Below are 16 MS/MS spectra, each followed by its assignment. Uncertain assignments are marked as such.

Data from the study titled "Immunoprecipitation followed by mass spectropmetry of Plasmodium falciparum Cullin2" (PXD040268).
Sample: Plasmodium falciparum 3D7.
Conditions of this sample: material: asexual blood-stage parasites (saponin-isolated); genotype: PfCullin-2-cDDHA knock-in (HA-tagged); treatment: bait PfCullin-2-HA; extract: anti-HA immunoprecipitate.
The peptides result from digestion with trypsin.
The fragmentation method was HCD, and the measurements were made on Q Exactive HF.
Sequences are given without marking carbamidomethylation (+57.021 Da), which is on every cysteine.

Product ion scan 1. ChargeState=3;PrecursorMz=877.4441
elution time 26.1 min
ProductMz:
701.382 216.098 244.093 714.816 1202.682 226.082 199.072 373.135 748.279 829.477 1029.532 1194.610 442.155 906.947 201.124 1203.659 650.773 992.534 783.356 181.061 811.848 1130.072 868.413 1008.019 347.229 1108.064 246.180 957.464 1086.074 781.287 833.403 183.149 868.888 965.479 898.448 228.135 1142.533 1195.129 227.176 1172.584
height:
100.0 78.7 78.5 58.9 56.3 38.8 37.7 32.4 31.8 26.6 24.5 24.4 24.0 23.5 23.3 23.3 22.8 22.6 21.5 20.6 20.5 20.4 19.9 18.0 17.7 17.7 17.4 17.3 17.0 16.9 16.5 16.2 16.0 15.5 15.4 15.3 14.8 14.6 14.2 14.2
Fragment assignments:
- SL internal, 201.124
- a2, 216.098
- b2-H2O, 226.082
- VQ internal, 228.135
- b2, 244.093
- y2, 246.180
- y3, 347.229
- b3, 373.135
- b4-H2O, 442.155
- y6, 701.382
- b12 2+, 714.816
- y7, 829.477
- b16 2+, 965.479
- y8, 992.534
- y17 2+, 1029.532
- y18 2+, 1086.074
- b19 2+, 1142.533
- y10, 1202.682
Putative peptide: NEESLVFVQTDKPIYKPEQTVK and a potassium ion in place of a proton (+37.956 Da), position not fixed by the fragments (low, 40%)

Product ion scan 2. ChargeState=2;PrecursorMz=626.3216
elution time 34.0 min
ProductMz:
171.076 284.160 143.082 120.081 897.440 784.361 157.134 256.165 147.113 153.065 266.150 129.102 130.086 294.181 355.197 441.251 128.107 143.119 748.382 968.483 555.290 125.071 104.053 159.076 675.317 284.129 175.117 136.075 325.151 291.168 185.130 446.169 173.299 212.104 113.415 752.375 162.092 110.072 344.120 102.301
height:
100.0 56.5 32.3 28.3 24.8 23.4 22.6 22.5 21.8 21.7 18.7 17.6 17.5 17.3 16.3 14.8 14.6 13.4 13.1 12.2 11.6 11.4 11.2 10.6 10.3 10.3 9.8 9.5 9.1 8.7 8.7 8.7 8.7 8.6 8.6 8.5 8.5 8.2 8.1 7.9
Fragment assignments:
- immonium F, 120.081
- y1-H2O, 129.102
- y1-NH3, 130.086
- a2, 143.082
- y1, 147.113
- b2-H2O, 153.065
- LA-CO internal, 157.134
- b2, 171.076
- LA internal, 185.130
- a3, 256.165
- b3-H2O, 266.150
- b3, 284.160
- y2, 294.181
- NDN internal, 344.120
- b4, 355.197
- y3, 441.251
- y4, 555.290
- y6, 784.361
- y7, 897.440
- y8, 968.483
Putative peptide: (+42.01)-AGLALNDNFFK (fairly high, 90%)
Theoretical neutral mass: 1250.6295 Da
Explained intensity: 71%

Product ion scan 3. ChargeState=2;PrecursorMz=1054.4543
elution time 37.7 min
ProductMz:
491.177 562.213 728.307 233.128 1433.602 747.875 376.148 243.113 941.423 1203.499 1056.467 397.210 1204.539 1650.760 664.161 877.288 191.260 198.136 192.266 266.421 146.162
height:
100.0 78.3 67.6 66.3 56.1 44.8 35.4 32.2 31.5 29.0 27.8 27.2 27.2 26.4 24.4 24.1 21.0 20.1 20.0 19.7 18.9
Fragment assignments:
- a2, 233.128
- b2-H2O, 243.113
- b3, 376.148
- y3, 397.210
- b4, 491.177
- b5, 562.213
- y6, 728.307
- y8, 941.423
- y9, 1056.467
- y10, 1203.499
- y12, 1433.602
Putative peptide: (+42.01)-AFDDAITEFDNVSEDSYK (fairly high, 90%)
Theoretical neutral mass: 2106.8906 Da
Explained intensity: 69%

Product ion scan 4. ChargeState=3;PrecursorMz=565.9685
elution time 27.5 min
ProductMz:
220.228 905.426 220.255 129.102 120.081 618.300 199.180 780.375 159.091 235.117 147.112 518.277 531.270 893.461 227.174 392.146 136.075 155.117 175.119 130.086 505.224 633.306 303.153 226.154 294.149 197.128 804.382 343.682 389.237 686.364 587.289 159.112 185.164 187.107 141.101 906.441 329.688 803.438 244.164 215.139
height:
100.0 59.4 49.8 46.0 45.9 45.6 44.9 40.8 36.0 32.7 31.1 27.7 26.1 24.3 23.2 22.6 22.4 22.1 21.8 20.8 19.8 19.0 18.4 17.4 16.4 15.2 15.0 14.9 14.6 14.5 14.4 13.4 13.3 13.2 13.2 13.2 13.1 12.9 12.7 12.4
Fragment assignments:
- immonium F, 120.081
- y1-H2O, 129.102
- y1-NH3, 130.086
- y1, 147.112
- b5-H2O 2+, 294.149
- b5 2+, 303.153
- b6-H2O 2+, 343.682
- y3, 389.237
- FDE internal, 392.146
- LFDE internal, 505.224
- b5-H2O, 587.289
- y5, 633.306
- b6-H2O, 686.364
- y6, 780.375
- b7, 803.438
- y7, 893.461
Putative peptide: (+26.02)-EKPHSVVLFDELEK (low, 50%)

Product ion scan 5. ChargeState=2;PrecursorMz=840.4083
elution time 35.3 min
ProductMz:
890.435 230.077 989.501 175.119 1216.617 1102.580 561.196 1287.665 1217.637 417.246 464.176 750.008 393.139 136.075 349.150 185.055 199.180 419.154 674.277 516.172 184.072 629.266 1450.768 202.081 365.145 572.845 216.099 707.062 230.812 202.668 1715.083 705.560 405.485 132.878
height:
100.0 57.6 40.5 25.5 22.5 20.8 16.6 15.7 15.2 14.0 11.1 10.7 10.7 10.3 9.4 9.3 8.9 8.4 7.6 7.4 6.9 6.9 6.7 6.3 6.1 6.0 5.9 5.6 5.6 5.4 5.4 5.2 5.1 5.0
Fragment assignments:
- immonium Y, 136.075
- y1, 175.119
- a2, 202.081
- b2, 230.077
- YAN internal, 349.150
- a3, 365.145
- b3, 393.139
- y3, 417.246
- b4, 464.176
- b5-NH3, 561.196
- b6-NH3, 674.277
- y7, 890.435
- y8, 989.501
- y9, 1102.580
- y11, 1287.665
Putative peptide: NN(+0.98)YANIVPFNDIER (medium, 70%); or N(+0.98)NYANIVPFNDIER (very low, 25%)

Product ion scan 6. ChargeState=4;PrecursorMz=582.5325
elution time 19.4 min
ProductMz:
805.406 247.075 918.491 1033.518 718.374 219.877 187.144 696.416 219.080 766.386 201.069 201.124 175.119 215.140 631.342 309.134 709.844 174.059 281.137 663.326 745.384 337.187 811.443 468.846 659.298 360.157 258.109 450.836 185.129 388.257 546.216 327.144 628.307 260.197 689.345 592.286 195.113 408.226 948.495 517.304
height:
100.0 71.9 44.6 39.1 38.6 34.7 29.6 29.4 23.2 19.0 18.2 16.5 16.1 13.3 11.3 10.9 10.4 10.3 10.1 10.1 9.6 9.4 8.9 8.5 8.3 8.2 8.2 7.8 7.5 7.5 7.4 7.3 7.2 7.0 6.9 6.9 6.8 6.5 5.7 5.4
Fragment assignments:
- y2-NH3, 201.124
- b2-H2O, 309.134
- b2, 327.144
- b5, 592.286
- b6, 663.326
- y14 2+, 689.345
- y7, 696.416
- y8, 811.443
- y9, 948.495
Putative peptide: (+42.01)-HFPPAAATDTAADAHDPARPGAK (very low, 35%)

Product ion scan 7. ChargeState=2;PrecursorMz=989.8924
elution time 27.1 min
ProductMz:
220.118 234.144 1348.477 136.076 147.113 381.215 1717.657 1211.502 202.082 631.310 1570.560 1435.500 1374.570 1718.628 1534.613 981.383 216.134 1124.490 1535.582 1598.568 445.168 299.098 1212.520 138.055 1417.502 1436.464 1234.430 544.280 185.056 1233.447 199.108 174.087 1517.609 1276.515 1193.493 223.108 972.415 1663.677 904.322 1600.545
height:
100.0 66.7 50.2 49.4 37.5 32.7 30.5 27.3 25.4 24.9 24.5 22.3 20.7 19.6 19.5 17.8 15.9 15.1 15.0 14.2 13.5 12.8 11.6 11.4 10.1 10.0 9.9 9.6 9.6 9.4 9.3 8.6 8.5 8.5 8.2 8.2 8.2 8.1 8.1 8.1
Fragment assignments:
- immonium Y, 136.076
- y1, 147.113
- a2, 174.087
- b2-NH3, 185.056
- b2, 202.082
- y2-H2O, 216.134
- y2, 234.144
- b3-NH3, 299.098
- y3, 381.215
- b4, 445.168
- y4, 544.280
- y5, 631.310
- prec-NH3 2+, 981.383
- y10, 1124.490
- y11-H2O, 1193.493
- b12, 1348.477
- y12, 1374.570
- b13-H2O, 1417.502
- b13, 1435.500
- y13-NH3, 1517.609
- y13, 1534.613
- b14, 1598.568
- y14, 1663.677
Putative peptide: NSNECYSGGIEDSYFSK and a sodium ion in place of a proton (+21.982 Da), position not fixed by the fragments (fairly high, 90%)

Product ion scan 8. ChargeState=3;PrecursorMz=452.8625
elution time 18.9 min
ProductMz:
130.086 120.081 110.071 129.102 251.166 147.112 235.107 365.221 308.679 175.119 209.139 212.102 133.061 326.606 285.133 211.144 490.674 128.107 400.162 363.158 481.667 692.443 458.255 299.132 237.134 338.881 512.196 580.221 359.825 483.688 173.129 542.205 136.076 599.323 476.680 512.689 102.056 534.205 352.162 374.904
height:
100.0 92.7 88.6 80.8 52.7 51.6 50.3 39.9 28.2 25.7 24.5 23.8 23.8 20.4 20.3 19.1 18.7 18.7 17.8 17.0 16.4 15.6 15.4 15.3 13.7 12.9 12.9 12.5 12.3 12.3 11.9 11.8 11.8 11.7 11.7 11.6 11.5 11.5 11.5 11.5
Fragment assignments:
- immonium E, 102.056
- immonium H, 110.071
- immonium F, 120.081
- y1-H2O, 129.102
- y1-NH3, 130.086
- y1, 147.112
- a2, 235.107
- b5 2+, 326.606
- b3, 400.162
Putative peptide: DFHVDEQTTVK + a calcium ion in place of two protons (+37.947 Da) (site open) (low, 40%)

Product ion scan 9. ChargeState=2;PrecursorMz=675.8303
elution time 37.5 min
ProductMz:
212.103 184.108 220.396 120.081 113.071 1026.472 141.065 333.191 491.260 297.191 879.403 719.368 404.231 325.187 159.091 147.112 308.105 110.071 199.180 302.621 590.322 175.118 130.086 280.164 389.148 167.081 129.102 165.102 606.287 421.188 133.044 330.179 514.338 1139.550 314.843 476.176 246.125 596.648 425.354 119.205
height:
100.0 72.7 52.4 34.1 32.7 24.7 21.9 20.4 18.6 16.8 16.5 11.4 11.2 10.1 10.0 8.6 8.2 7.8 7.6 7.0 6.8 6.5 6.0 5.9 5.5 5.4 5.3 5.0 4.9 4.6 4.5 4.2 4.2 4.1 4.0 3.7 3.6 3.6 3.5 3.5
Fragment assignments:
- a1, 113.071
- immonium F, 120.081
- y1-H2O, 129.102
- y1-NH3, 130.086
- immonium C(cam), 133.044
- b1, 141.065
- y1, 147.112
- immonium W, 159.091
- a2, 184.108
- b2, 212.103
- a3, 297.191
- FC internal, 308.105
- b3, 325.187
- y2, 333.191
- CLD internal, 389.148
- y3, 404.231
- LFC internal, 421.188
- y4, 491.260
- y5, 606.287
- y6, 719.368
- y7, 879.403
- y8, 1026.472
- y9, 1139.550
Putative peptide: (+26.02)-NALFCLDSAWK (fairly high, 85%)
Theoretical neutral mass: 1349.6438 Da
Explained intensity: 77%

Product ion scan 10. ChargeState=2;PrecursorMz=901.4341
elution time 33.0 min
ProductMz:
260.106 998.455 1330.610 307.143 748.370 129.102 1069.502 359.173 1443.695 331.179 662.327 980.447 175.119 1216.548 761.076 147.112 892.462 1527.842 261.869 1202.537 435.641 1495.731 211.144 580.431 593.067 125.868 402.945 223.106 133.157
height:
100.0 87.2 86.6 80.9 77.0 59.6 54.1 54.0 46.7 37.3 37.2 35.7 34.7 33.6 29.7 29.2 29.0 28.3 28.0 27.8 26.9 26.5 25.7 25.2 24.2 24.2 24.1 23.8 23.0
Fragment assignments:
- y1-H2O, 129.102
- y1, 147.112
- b3, 260.106
- y2, 307.143
- a4, 331.179
- b4, 359.173
- y9-H2O, 980.447
- y9, 998.455
- y10, 1069.502
- y11, 1216.548
- y12, 1330.610
- y13, 1443.695
- b15, 1495.731
Putative peptide: AGMVLNFAPSAVVSECK and a sodium ion in place of a proton (+21.982 Da), position not fixed by the fragments (fairly high, 90%)

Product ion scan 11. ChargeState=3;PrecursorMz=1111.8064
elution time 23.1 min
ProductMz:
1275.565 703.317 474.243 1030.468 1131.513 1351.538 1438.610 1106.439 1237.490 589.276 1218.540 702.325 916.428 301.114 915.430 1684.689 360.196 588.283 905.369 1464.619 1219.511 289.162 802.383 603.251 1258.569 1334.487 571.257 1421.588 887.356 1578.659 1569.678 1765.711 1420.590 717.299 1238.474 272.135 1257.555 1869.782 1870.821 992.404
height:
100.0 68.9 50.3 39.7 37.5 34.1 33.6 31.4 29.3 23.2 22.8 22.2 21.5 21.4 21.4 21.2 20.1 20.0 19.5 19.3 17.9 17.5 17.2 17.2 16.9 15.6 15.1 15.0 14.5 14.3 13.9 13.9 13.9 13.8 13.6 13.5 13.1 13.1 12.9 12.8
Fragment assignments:
- y2-NH3, 272.135
- y2, 289.162
- NAD internal, 301.114
- y3, 360.196
- y4, 474.243
- y5-NH3, 571.257
- y5, 588.283
- b5, 603.251
- y6, 703.317
- b6, 717.299
- y7, 802.383
- b8-H2O, 887.356
- b8, 905.369
- y8, 916.428
- b9, 992.404
- y9, 1030.468
- b10, 1106.439
- y10, 1131.513
- y11, 1218.540
- b11, 1237.490
- y12-H2O, 1257.555
- y12, 1275.565
- b12-NH3, 1334.487
- b12, 1351.538
- y13-NH3, 1421.588
- y13, 1438.610
- b13, 1464.619
- y14, 1569.678
- b14, 1578.659
- y15, 1684.689
- y17, 1869.782
Putative peptide: NSTYHNSTSNMNINADMYGSTNNVN(+0.98)NNANR (low, 50%); or NSTYHNSTSNMNINADMYGSTNNVNN(+0.98)NANR (low, 40%); or NSTYHNSTSNMNINADMYGSTNNVNNN(+0.98)ANR (very low, 5%)

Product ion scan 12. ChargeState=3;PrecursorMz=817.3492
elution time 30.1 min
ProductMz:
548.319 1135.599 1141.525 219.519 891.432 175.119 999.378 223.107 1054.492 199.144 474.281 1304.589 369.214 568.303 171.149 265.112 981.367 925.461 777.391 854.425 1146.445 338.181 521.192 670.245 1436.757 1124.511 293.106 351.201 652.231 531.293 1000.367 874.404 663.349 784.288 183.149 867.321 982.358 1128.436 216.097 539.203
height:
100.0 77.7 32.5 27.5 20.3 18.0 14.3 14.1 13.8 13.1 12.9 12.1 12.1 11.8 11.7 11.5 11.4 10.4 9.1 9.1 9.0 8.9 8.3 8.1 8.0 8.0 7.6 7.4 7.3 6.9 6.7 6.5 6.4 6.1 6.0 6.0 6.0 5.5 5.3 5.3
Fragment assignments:
- y1, 175.119
- NT internal, 216.097
- b2-H2O, 293.106
- y2, 338.181
- b4-H2O, 521.192
- y4-NH3, 531.293
- b4, 539.203
- y4, 548.319
- b5-H2O, 652.231
- y5, 663.349
- b5, 670.245
- y6, 777.391
- b6, 784.288
- b7-H2O, 867.321
- y7-NH3, 874.404
- y7, 891.432
- b8-H2O, 981.367
- b8-NH3, 982.358
- b8, 999.378
- y8, 1054.492
- y9-NH3, 1124.511
- b9-H2O, 1128.436
- y9, 1141.525
- b9, 1146.445
- y10, 1304.589
Putative peptide: (+26.02)-M(+15.99)HNNMNTNFYSYNNDPIYR (fairly high, 85%)
Theoretical neutral mass: 2449.0216 Da
Explained intensity: 59%

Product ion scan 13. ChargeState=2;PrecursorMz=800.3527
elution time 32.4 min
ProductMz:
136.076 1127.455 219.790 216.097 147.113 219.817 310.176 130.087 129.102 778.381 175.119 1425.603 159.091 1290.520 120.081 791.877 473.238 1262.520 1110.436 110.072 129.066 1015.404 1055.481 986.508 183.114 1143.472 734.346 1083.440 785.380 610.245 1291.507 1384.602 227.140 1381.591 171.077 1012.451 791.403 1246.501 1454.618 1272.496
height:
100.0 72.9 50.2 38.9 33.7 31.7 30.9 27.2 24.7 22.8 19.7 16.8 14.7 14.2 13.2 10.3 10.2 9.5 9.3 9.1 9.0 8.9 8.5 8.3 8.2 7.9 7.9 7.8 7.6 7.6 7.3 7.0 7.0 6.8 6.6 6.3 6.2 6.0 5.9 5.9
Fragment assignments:
- immonium F, 120.081
- y1-H2O, 129.102
- y1-NH3, 130.087
- immonium Y, 136.076
- y1, 147.113
- b2, 216.097
- y2, 310.176
- y3, 473.238
- y4, 610.245
- y7, 1015.404
- b9-NH3, 1110.436
- b9, 1127.455
- a10, 1262.520
- b10, 1290.520
- y10, 1384.602
Putative peptide: TNLQQEFEDYYK, carrying a sodium ion in place of a proton (+21.982 Da) at an undetermined site (fairly high, 90%)

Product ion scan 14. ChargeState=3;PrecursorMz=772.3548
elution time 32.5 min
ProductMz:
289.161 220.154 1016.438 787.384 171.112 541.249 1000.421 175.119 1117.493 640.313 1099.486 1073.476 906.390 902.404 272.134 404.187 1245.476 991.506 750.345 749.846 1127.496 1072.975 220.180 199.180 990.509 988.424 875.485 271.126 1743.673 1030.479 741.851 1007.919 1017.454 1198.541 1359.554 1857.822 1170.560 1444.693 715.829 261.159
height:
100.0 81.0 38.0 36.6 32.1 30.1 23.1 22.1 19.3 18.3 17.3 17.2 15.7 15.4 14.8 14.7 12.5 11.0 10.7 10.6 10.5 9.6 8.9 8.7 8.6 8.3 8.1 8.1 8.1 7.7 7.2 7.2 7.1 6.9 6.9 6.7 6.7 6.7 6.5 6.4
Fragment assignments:
- b2, 171.112
- y1, 175.119
- y4 2+, 271.126
- y2-NH3, 272.134
- y2, 289.161
- y3, 404.187
- y4, 541.249
- y5, 640.313
- y6, 787.384
- y7, 902.404
- y15 2+, 906.390
- b9, 1000.421
- y17-NH3 2+, 1007.919
- y17 2+, 1016.438
- y18 2+, 1072.975
- y18 2+ isotope, 1073.476
- b10, 1099.486
- y9, 1117.493
Putative peptide: GILGYTEDEVVSQDFVHDNR with a sodium ion in place of a proton (+21.982 Da) (unlocalised) (fairly high, 90%)

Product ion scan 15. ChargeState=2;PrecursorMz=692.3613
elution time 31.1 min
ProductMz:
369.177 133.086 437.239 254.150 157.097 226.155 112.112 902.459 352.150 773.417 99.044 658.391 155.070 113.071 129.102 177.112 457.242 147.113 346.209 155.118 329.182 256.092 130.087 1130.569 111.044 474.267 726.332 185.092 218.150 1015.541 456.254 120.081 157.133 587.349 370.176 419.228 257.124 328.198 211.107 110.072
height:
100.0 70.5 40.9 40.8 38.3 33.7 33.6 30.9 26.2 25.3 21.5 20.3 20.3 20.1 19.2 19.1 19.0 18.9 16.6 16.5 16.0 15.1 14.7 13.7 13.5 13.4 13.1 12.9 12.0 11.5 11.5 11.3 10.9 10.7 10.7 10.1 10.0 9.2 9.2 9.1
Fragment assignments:
- a1, 112.112
- y1-H2O, 129.102
- y1-NH3, 130.087
- y1, 147.113
- y2, 218.150
- a2, 226.155
- b2, 254.150
- QQ internal, 257.124
- y3-H2O, 328.198
- y3-NH3, 329.182
- y3, 346.209
- b3-NH3, 352.150
- b3, 369.177
- y4-H2O, 456.254
- y4-NH3, 457.242
- y4, 474.267
- y5, 587.349
- y6, 658.391
- b6, 726.332
- y7, 773.417
- y8, 902.459
- y9, 1015.541
- y10, 1130.569
Putative peptide: (+26.02)-LNDLEDALQQAK (fairly high, 85%)
Theoretical neutral mass: 1382.7042 Da
Explained intensity: 60%

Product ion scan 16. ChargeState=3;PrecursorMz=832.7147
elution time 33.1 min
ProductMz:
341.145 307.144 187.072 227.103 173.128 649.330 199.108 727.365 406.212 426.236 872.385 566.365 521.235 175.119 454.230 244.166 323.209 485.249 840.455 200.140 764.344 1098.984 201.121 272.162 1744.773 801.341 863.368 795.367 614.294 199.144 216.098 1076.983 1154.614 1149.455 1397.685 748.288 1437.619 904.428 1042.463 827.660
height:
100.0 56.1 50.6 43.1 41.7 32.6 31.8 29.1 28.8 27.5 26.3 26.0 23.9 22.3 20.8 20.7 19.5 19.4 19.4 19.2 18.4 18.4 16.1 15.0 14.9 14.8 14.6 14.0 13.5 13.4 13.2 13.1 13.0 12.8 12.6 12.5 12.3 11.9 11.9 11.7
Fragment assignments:
- b2, 187.072
- a3, 272.162
- y2, 307.144
- PEN internal, 341.145
- y3, 406.212
- IPEN internal, 454.230
- y4, 521.235
- y5, 649.330
- y15-H2O 2+, 863.368
- y15 2+, 872.385
- y19 2+, 1098.984
- y9, 1149.455
Putative peptide: DAIPENLPPLTADFAEDKDVCK with a calcium ion in place of two protons (+37.947 Da) (unlocalised) (low, 40%)